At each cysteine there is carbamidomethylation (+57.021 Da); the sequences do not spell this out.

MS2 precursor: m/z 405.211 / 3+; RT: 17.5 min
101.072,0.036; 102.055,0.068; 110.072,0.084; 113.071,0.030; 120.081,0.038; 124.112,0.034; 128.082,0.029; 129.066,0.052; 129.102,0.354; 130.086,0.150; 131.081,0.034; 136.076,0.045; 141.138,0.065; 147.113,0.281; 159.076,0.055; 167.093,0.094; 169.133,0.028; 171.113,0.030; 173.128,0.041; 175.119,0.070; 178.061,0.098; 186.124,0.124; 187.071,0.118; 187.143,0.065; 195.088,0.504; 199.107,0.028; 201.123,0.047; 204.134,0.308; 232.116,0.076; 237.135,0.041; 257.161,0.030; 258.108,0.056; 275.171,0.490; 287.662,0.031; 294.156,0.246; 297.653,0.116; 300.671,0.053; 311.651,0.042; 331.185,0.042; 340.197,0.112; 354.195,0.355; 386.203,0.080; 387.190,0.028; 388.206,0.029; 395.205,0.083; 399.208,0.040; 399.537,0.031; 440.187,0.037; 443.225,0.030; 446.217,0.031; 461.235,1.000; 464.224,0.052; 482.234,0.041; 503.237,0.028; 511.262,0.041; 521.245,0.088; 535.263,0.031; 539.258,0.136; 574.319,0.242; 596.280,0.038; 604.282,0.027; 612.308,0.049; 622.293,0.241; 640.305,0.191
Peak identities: [(101.07, "internal-AG-CO"), (102.06, "imm. E"), (110.07, "imm. H"), (129.07, "internal-AG"), (129.10, "y1-H2O"), (130.09, "y1-NH3"), (131.08, "internal-GT-CO"), (147.11, "y1"), (159.08, "internal-GT"), (167.09, "a2"), (171.11, "internal-LG"), (173.13, "internal-VT-CO"), (186.12, "y2-H2O"), (187.07, "internal-GE"), (195.09, "b2"), (201.12, "internal-VT"), (204.13, "y2"), (237.14, "internal-HV"), (257.16, "y3-H2O"), (258.11, "internal-GEA"), (275.17, "y3"), (287.66, "y6(2+)"), (294.16, "b3"), (311.65, "b7-H2O(2+)"), (386.20, "y4-H2O"), (387.19, "y4-NH3"), (395.21, "b4"), (399.21, "precursor-H2O(3+)"), (399.54, "precursor-NH3(3+)"), (443.23, "y5-H2O"), (461.24, "y5"), (464.22, "b5-H2O"), (482.23, "b5"), (511.26, "a6"), (521.25, "b6-H2O"), (539.26, "b6"), (574.32, "y6"), (612.31, "a7"), (622.29, "b7-H2O"), (640.31, "b7")]
ID: GHVTSGTLGEAGK [99%]
Modifications: none | Monoisotopic mass: 1212.6099 Da | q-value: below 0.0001 | Measured neutral mass: 1212.611 Da

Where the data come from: Organism(s): Marchantia polymorpha. Recorded for this sample: run type: fraction series; material: thallus with rhizoids; pooled conditions: Tak-1, Tak-2, Mpfer-1, Mpmri-1; extract: strong cation exchange fractionation; fraction: SCX fraction 8. Cleaved with trypsin. Instrument: Q Exactive Plus, HCD.